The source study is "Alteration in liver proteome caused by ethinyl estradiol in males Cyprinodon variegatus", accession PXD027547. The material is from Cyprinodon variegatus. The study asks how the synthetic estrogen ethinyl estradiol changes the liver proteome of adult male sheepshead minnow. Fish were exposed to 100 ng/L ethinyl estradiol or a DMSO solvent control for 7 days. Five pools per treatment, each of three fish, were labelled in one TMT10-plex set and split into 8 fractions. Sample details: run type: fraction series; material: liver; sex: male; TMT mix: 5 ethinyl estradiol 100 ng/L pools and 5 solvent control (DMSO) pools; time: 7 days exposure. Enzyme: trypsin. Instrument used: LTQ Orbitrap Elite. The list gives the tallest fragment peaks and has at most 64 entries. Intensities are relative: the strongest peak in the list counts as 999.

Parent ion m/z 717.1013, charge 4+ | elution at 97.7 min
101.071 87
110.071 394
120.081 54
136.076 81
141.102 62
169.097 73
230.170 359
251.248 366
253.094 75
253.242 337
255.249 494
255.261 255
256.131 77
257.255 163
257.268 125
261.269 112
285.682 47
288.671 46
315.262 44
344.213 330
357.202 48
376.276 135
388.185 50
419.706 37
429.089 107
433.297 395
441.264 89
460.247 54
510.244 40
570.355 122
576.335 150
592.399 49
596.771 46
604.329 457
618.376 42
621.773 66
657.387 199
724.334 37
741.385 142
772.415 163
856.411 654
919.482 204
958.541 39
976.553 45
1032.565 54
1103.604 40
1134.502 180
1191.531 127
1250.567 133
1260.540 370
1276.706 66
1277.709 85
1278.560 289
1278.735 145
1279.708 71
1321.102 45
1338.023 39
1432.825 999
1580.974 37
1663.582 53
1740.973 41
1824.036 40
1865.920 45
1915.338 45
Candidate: (+229.16)-NPYHDYDGSPASTQALFDSHGK(+229.16) (confident)
Error: -0.4 ppm; From protein: Glutathione S-transferase LANCL1 (A0A3Q2CW69); Residues: 8-29; Organism: Cyprinodon variegatus; Observed mass: 2864.376 Da; Residues whose order the peaks leave open: P10-Q14
Assigned peaks:
376.276: y_1
433.297: y_2
570.355: y_3
285.682: y_3++
657.387: y_4
772.415: y_5
919.482: y_6
460.247: y_6++
1032.565: y_7
1103.604: y_8
344.213: b_1
441.264: b_2
604.329: b_3
741.385: b_4
856.411: b_5
510.244: b_6++
1134.502: b_7
1191.531: b_8
1278.560: b_9
419.706: b_5-H2O++
1260.540: b_9-H2O
576.335: a_3
1250.567: a_9
141.102: internal PA-CO
169.097: internal PA
253.094: internal HD
256.131: internal SPA
388.185: internal ASTQ
101.071: imm(Q)
110.071: imm(H)
120.081: imm(F)
136.076: imm(Y)
230.170: whole tag